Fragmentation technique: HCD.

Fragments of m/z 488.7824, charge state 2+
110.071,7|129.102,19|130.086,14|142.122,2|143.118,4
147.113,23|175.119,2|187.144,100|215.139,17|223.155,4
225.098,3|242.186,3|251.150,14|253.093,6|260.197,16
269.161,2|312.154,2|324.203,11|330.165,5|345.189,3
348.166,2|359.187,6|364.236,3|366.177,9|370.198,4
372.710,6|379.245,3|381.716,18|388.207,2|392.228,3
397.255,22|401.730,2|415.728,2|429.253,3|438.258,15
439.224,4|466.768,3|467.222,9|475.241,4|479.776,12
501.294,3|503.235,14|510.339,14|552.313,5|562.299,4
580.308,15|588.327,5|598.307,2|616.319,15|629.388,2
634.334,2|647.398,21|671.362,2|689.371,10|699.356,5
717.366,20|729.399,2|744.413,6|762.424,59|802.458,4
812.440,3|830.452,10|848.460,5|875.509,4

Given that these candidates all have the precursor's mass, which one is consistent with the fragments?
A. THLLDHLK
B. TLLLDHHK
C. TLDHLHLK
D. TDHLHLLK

Selected: C, TLDHLHLK. The b and y ions that match come to 10 for A, 8 for B, 18 for C and 10 for D.

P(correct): 99%
Ion assignments: 110.071 is imm H, 129.102 is y1-H2O, 130.086 is y1-NH3, 147.113 is y1, 187.144 is a2, 215.139 is b2, 223.155 is int. HL-CO, 225.098 is int. DH-CO, 242.186 is y2-H2O, 251.150 is int. HL, 253.093 is int. DH, 260.197 is y2, 312.154 is b3-H2O, 324.203 is y5²⁺, 330.165 is b3, 359.187 is b6²⁺, 364.236 is int. LHL, 366.177 is int. LDH, 372.710 is y6-H2O²⁺, 379.245 is y3-H2O, 381.716 is y6²⁺, 388.207 is int. HLH, 397.255 is y3, 415.728 is b7²⁺, 429.253 is y7-H2O²⁺, 438.258 is y7²⁺, 467.222 is b4, 479.776 is parent-H2O²⁺, 501.294 is int. HLHL, 503.235 is int. DHLH, 510.339 is y4, 552.313 is a5, 562.299 is b5-H2O, 580.308 is b5, 647.398 is y5, 689.371 is a6, 699.356 is b6-H2O, 717.366 is b6, 744.413 is y6-H2O, 762.424 is y6, 802.458 is a7, 812.440 is b7-H2O, 830.452 is b7, 875.509 is y7